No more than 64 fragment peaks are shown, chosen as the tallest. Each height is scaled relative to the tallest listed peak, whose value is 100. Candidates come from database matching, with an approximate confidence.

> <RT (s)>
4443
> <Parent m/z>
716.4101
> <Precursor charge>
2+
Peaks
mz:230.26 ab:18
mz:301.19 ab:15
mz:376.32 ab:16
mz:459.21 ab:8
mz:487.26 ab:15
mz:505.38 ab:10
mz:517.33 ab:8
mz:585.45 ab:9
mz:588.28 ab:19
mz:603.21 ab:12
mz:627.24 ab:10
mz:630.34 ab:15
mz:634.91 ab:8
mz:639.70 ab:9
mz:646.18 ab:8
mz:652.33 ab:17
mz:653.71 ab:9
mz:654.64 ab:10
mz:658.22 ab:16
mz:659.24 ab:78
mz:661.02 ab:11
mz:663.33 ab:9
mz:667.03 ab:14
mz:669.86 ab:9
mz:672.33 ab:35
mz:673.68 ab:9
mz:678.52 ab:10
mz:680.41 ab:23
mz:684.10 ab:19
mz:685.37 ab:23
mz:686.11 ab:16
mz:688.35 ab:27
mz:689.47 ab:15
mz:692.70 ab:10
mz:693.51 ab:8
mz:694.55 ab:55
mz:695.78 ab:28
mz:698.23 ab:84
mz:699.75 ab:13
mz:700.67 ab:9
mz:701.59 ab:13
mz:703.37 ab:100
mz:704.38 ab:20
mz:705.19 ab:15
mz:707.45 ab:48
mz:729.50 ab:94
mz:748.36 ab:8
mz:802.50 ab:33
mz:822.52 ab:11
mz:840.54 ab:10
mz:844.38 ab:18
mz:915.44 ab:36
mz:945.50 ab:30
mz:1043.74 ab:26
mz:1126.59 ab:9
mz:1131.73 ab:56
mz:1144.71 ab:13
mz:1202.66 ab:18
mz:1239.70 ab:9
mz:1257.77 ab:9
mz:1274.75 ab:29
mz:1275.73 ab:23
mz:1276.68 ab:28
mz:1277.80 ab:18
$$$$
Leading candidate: (tmt)-AWTDVIQTLR
Chance of being right: 99%
Competing matches: -
Molecular formula: C62[13C]4H107N16[15N]O18 | Matched intensity: 43% | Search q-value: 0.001 | Residues whose order the peaks leave open: none
Matched peaks:
- y4, 517.33
- y5, 630.34
- y6, 729.50
- y7, 844.38
- y8, 945.50
- y9, 1131.73
- b1, 301.19
- b2, 487.26
- b3, 588.28
- b4, 703.37
- b5, 802.50
- b6, 915.44
- b7, 1043.74
- b8, 1144.71
- b9, 1257.77
- b4-H2O, 685.37
- b8-H2O, 1126.59
- b9-H2O, 1239.70
- a2, 459.21
- p-H2O^2, 707.45
- b4+i, 704.38

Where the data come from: The sample comes from Mus musculus. The study asks which proteins associate with MIR (a SINE transposable element family) in mouse embryonic stem cells. Cell lines expressing biotinylated dCas9 with MIR-targeting sgRNAs were used for CAPTURE2.0 biotin pull-down, and the captured proteins were quantified by TMT-labelled mass spectrometry, with the conditions multiplexed in one run. Conditions of this sample: strain: embryonic stem cells; material: cells; extract: CAPTURE2.0 biotin pull-down (biotinylated dCas9 with MIR-targeting sgRNAs). Proteins were proteolysed with trypsin. How were the spectra acquired? On Orbitrap Eclipse, using CID. Fragments were measured at unit resolution, so match them within 0.5 m/z.